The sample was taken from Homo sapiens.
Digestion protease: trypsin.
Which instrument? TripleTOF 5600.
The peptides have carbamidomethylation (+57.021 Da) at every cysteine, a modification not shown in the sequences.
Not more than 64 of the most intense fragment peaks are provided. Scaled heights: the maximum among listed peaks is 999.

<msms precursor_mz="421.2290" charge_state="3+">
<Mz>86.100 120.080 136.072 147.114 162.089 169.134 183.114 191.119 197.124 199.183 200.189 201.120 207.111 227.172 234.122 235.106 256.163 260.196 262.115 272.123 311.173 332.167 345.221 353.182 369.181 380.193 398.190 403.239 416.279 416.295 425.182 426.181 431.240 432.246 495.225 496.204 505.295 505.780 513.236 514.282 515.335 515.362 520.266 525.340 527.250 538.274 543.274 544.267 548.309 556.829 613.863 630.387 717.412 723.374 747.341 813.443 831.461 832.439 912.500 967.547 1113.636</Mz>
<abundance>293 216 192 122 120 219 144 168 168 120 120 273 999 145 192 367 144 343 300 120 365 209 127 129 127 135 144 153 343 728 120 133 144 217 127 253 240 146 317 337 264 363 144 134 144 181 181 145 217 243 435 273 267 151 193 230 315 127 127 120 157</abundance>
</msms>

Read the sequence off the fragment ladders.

Precursor neutral mass is 1260.665 Da (m/z 421.2290, charge state 3+).

From a start of water plus a proton (19.018), the y ions read from the C-terminal end:
y1 147.114: +128.096 = K
y2 260.196: +113.082 = L/I
y? 416.279: +156.083 = a gap that may be R, or G + V (this step gives no order)
y? 515.362: +99.083 = V
y? 630.387: +115.025 = D
y? 717.412: +87.025 = S
y? 831.461: +114.049 = N
Last y ion to MH+: 430.21 = residues left unassigned

b ladder as read from the N-terminus, with a proton (1.007) as the base:
b2 235.106: +234.099 = a gap that may be A + Y, or F + S, or H + P (this step gives no order)
b3 332.167: +97.061 = P
b4 431.240: +99.073 = V
b? 747.341: +316.101 = residues left unassigned

The steps fix <gap 234.099>PVNSDV<gap 156.083>LK, where a mass stands for residues that they leave open. Leu and Ile weigh the same, so both are written L.

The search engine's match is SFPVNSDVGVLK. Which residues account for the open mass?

Gap 234.099 -> SF (234.100)
Gap 156.083 -> GV (156.090)
The peptide's calculated mass is 1260.671 Da.

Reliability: confident
Explained peaks: a(2) = 207.111 | b(2) = 235.106 | PVN internal = 311.173 | y(5) = 515.362 | y(4) = 416.279 | y(2) = 260.196 | PVNSD internal = 513.236 | y(8) = 831.461 | imm. L/I = 86.100 | y(6) = 630.387 | y(7) = 717.412 | y(10)-H2O^2+ = 505.295 | y(8)-H2O = 813.443 | imm. F = 120.080 | b(3) = 332.167 | b(7) = 747.341 | a(4) = 403.239 | y(10)-NH3^2+ = 505.780 | b(4) = 431.240 | y(9)-H2O = 912.500 | y(1) = 147.114 | DVG internal = 272.123